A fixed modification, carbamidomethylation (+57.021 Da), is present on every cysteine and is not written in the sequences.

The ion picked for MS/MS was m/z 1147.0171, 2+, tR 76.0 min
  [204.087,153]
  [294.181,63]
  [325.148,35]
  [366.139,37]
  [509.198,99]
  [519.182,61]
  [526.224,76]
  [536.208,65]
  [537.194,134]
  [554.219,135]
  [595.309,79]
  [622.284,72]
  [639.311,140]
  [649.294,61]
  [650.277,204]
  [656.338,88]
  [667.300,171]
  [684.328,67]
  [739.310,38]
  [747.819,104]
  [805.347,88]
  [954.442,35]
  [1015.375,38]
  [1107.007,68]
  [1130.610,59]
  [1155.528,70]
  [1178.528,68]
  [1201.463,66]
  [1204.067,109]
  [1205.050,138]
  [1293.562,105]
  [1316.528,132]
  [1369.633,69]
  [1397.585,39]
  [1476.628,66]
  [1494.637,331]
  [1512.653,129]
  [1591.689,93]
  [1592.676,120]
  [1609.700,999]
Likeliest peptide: LNDNGGLPPVSVDTEESHDSNP
Estimated confidence: 60%
Ion assignments: y12 at 1316.528, y14 at 1512.653, y15 at 1609.700, y15²⁺ at 805.347, b7 at 684.328, y13-H2O at 1397.585, y14-H2O at 1494.637, y14-H2O²⁺ at 747.819, y15-H2O at 1591.689, y15-NH3 at 1592.676, b3-H2O at 325.148, b6-NH3 at 554.219, b7-NH3 at 667.300, a7 at 656.338, internal-PPV at 294.181, internal-PPVSVD at 595.309

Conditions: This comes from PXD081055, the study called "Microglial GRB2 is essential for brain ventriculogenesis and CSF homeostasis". The biological material was derived from Mus musculus. Conditions of this sample: material: whole brain; genotype: wild type (Grb2 fl/fl control). The sample was digested using trypsin. Fragmentation was carried out by HCD, with Q Exactive Plus as the instrument.